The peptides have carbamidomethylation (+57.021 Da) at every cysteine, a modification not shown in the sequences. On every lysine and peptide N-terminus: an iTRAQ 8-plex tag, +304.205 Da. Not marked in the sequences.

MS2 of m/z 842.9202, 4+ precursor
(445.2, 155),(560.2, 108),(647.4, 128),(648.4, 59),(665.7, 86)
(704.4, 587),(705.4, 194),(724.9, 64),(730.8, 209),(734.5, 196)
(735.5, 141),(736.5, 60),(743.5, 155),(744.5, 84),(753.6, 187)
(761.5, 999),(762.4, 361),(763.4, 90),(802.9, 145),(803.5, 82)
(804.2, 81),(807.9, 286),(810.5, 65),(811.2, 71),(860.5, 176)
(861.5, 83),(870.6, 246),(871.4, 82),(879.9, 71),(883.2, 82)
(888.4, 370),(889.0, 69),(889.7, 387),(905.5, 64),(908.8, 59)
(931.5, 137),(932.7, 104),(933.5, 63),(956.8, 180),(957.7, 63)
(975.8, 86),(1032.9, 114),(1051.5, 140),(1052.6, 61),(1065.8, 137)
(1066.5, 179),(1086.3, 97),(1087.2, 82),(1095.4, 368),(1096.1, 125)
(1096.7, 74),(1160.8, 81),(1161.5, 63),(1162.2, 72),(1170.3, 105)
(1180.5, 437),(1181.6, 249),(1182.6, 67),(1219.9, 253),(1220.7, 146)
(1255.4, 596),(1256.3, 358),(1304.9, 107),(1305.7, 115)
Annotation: 445.2 [y4]; 560.2 [y5]; 647.4 [y6]; 648.4 [y6+i]; 704.4 [y7]; 705.4 [y7+i]; 734.5 [b4]; 761.5 [y8]; 762.4 [y8+i]; 860.5 [y9]; 861.5 [y9+i]; 870.6 [b6-H2O]; 871.4 [b6-H2O+i]; 883.2 [y19²⁺]; 888.4 [b6]; 931.5 [y10]; 956.8 [b15²⁺]; 1051.5 [b7]; 1052.6 [b7+i]; 1095.4 [y23²⁺]; 1170.3 [b20²⁺]; 1180.5 [b8]; 1181.6 [b8+i]; 1219.9 [b21²⁺]; 1255.4 [b22²⁺]; 1304.9 [b23²⁺]
Leading candidate: SIDNPGYEPEVVAVHPGGDTVAVGGSDGNVR
Probability correct: 0.99
Monoisotopic mass: 3367.6587 Da
Intensity explained: 59%
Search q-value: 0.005
Protein match: WD repeat-containing protein 1 (Wdr1, Q5RKI0)
Precursor neutral mass: 3367.652 Da
Cleavage: one end was not made by the enzyme
Stretches of unproven order: S1-N4, P5-G6, P9-V12, A13-H15, P16-T20, G28-R31

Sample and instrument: The sample was taken from Rattus rattus. Sample details: material: INS-1E insulinoma cells; strain: INS-1E. The enzyme used for digestion was trypsin. How were the spectra acquired? On LTQ Orbitrap Velos, using CID. Low-resolution MS/MS; allow 0.5 m/z on fragment masses.